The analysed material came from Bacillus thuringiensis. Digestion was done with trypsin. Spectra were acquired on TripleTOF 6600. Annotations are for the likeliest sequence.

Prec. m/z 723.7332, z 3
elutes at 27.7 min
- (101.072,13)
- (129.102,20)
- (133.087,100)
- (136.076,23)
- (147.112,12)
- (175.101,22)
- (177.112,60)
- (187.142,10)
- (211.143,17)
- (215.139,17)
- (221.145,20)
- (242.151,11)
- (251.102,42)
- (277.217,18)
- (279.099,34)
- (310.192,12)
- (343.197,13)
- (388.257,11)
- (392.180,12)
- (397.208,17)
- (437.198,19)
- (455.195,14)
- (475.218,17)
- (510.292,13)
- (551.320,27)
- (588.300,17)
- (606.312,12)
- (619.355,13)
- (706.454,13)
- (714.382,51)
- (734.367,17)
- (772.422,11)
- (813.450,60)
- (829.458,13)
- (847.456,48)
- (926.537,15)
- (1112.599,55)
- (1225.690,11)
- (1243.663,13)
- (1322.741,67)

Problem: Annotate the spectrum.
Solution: 1322.74: y11, 813.45: y6, 1112.60: y9, 714.38: y5, 847.46: b7, 251.10: a2, 279.10: b2, 551.32: y4, 136.08: immonium Y, 129.10: y1-18, 734.37: b6, 475.22: b4-18, 215.14: int(LT), 397.21: int(PLGE), 211.14: int(LP), 588.30: b5-18, 926.54: y7, 455.20: int(YYQ), 1243.66: b11, 101.07: immonium Q, 343.20: int(TLQ), 829.46: b7-18, 510.29: int(PLGEL), 147.11: y1, 606.31: b5, 392.18: b3, 242.15: int(LQ), 1225.69: y10, 388.26: y3, 187.14: int(LT-28)

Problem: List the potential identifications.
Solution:
* DYLTLQLPLGELVYYQLK, confident

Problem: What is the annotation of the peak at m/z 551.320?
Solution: m/z 551.320 is due to y4, that is, the last 4 residues (YQLK), charge 1+.

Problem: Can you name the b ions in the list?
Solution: b2, b3, b5, b6, b7 and b11.